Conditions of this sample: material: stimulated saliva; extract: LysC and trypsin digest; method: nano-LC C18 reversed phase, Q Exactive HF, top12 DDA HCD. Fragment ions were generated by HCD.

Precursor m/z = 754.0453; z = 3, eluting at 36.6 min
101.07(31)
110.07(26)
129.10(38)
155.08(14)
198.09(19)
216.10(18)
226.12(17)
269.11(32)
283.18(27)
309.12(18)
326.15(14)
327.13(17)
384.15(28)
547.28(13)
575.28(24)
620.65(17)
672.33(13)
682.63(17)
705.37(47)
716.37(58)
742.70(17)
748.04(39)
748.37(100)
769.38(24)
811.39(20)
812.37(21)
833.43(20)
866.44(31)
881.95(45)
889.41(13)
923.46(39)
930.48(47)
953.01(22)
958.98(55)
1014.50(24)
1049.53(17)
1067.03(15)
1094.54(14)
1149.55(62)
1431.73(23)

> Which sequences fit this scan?
QSQGPPPHPGKPEGPPPQEGNK
Match probability: 99%

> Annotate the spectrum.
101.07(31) [a1]
110.07(26) [H immonium]
129.10(38) [y1-H2O]
155.08(14) [internal GP]
198.09(19) [b2-H2O]
216.10(18) [b2]
226.12(17) [internal PQ]
269.11(32) [none]
283.18(27) [internal PGK]
309.12(18) [none]
326.15(14) [b3-H2O]
327.13(17) [b3-NH3]
384.15(28) [b4-NH3]
547.28(13) [b11-H2O++]
575.28(24) [y5]
620.65(17) [none]
672.33(13) [y6]
682.63(17) [none]
705.37(47) [none]
716.37(58) [y14++]
742.70(17) [none]
748.04(39) [parent-H2O+++]
748.37(100) [parent-NH3+++]
769.38(24) [y7]
811.39(20) [b8-H2O]
812.37(21) [b8-NH3]
833.43(20) [y16++]
866.44(31) [y8]
881.95(45) [y17++]
889.41(13) [none]
923.46(39) [y9]
930.48(47) [y18++]
953.01(22) [none]
958.98(55) [y19++]
1014.50(24) [y20-NH3++]
1049.53(17) [none]
1067.03(15) [none]
1094.54(14) [b11-NH3]
1149.55(62) [y11]
1431.73(23) [y14]

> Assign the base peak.
The peak at m/z 748.37 is parent-NH3+++: the whole peptide after loss of ammonia.

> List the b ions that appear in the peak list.
b2.